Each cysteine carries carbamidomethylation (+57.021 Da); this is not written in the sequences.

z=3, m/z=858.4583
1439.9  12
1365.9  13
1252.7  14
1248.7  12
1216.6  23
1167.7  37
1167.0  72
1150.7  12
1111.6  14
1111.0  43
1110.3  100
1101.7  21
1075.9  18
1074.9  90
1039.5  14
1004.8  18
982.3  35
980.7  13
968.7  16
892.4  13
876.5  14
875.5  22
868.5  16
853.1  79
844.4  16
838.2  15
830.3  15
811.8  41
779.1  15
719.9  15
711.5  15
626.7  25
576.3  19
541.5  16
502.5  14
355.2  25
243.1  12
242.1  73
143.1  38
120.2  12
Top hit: (+43.01)-VVIAGEVRGPDSVTFKDLEELTR, about even
Observed mass: 2572.353 Da
Fragment annotation:
y7: 875.5
y9: 1150.7
y9++: 576.3
y10++: 626.7
y12++: 719.9
y19++: 1074.9
y20++: 1110.3
y21++: 1167.0
y22++: 1216.6
b1: 143.1
b2: 242.1
b3: 355.2
b7: 711.5
y8++ or b10-H2O++: 502.5
F immonium: 120.2
y7 iso1: 876.5

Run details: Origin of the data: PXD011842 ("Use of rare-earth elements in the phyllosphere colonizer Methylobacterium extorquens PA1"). Sample from Methylorubrum extorquens PA1. Sample conditions: strain: PA1; material: bacterial cells. Proteolysis was carried out with trypsin. Run on Orbitrap Fusion, fragmented with HCD. Fragment tolerance: 0.5 m/z.